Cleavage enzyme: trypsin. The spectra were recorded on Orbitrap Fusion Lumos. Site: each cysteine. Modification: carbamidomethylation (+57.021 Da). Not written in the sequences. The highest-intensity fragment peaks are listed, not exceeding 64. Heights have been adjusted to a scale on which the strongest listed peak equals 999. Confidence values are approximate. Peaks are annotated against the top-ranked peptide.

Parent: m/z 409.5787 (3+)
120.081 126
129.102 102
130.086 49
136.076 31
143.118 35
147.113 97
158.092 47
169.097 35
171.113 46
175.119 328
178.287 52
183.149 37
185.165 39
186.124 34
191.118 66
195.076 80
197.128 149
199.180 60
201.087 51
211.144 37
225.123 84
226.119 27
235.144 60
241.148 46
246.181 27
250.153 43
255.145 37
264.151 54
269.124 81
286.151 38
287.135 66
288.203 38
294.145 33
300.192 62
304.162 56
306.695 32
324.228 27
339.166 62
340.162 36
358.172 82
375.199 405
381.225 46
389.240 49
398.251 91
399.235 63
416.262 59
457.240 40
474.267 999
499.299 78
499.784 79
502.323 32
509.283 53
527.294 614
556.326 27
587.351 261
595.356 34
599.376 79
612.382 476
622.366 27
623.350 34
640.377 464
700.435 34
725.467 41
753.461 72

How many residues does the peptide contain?
Its length is 10 residues.

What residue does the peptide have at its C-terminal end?
Residue: arginine (R).

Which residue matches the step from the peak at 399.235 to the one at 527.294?
The difference is 128.059, which corresponds to glutamine (Q), residue mass 128.059.

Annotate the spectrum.
int. VA-CO at 143.118, y1-NH3 at 158.092, int. VA at 171.113, y1 at 175.119, b3-H2O^2+ at 191.118, int. AE at 201.087, b4-H2O^2+ at 255.145, b4^2+ at 264.151, b2-NH3 at 269.124, b2 at 286.151, y2-NH3 at 287.135, y2 at 304.162, y3-NH3 at 358.172, y3 at 375.199, b3-H2O at 381.225, int. RLQ at 398.251, b3 at 399.235, y4-NH3 at 457.240, y4 at 474.267, a4 at 499.299, b4-H2O at 509.283, b4 at 527.294, y5 at 587.351, a5 at 612.382, b5-H2O at 622.366, b5-NH3 at 623.350, b5 at 640.377, y6 at 700.435, a6 at 725.467, b6 at 753.461

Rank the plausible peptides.
1. ERLQIIVAER (confidence 0.99)

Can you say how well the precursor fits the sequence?
Since the calculated m/z is 409.5787, the error works out to 0.0 ppm.

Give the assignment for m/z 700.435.
The m/z 700.435 peak is y6, meaning the last 6 residues (IIVAER), charge 1+.